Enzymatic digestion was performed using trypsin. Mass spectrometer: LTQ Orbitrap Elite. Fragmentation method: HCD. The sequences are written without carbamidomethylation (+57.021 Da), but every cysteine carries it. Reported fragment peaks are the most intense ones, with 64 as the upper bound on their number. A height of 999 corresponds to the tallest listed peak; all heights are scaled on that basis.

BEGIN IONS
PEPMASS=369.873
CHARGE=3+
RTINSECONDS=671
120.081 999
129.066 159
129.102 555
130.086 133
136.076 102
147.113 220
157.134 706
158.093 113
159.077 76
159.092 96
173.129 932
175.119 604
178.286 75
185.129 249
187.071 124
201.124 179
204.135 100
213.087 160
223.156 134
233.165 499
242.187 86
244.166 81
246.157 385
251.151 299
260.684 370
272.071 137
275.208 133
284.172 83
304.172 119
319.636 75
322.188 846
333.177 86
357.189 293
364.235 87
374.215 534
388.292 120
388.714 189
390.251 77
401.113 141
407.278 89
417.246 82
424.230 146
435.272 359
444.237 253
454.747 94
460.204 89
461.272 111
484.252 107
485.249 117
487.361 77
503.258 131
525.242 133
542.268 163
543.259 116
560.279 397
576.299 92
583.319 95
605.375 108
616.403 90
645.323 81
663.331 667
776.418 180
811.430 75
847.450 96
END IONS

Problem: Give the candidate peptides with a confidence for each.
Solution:
#1 FIALSDKEGK | 0.99

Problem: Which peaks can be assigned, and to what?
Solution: 147.113 [y1], 204.135 [y2], 333.177 [y3], 461.272 [y4], 576.299 [y5], 663.331 [y6], 776.418 [y7], 388.714 [y7(2+)], 847.450 [y8], 424.230 [y8(2+)], 129.102 [y1-H2O], 130.086 [y1-NH3], 645.323 [y6-H2O], 233.165 [a2], 460.204 [SDKE internal], 120.081 [imm F]
Probably co-isolated: AIHIIGEQAR, 3+, precursor 369.88. Ions: 175.119 [y1], 185.129 [b2], 246.157 [y2], 322.188 [b3], 374.215 [y3], 435.272 [b4], 503.258 [y4], 560.279 [y5], 605.375 [b6]